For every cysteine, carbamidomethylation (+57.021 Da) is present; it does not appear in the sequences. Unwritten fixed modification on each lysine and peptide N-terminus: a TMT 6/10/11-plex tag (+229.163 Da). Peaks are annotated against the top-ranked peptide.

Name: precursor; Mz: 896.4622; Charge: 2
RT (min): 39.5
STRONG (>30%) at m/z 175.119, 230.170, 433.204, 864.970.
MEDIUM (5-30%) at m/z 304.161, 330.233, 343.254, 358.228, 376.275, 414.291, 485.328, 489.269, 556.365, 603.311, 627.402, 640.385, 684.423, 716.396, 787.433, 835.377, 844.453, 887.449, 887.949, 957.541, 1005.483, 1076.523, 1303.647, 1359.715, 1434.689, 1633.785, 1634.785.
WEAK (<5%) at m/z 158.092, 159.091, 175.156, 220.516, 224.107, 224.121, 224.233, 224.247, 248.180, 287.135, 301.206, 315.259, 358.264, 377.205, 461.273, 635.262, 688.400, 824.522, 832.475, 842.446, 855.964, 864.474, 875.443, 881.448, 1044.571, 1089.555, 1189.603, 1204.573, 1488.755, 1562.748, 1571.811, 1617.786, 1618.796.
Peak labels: y1-NH3 158.09, y1 175.12, cleaved tag 230.17, y2-NH3 287.14, y2 304.16, a1 330.23, b1 358.23, y3 433.20, a2 461.27, b2 489.27, b3 603.31, y5 635.26, a4 688.40, b4 716.40, b5 787.43, y7 835.38, b6 844.45, p-H2O^2+ 887.45, p-NH3^2+ 887.95, b7 957.54, y9 1005.48, b8 1044.57, y10 1076.52, y11 1189.60, y12 1303.65, b11 1359.72, y13 1434.69, b12 1488.76, b13 1617.79, b13 iso1 1618.80
Putative peptide: QMNLAGLSLSDEER - 0.99
Formula: C71[13C]4H127N20[15N]O27S
Calculated mass: 1790.9036 Da
Error: +3.5 ppm
Intensity explained: 54%
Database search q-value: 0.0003

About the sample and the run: Source species: Oceanidesulfovibrio marinus. The sample: run type: fraction series; strain: CS1; material: cells. Peptides were generated by digestion with trypsin. Instrument used: Q Exactive Plus. Fragmentation used: HCD.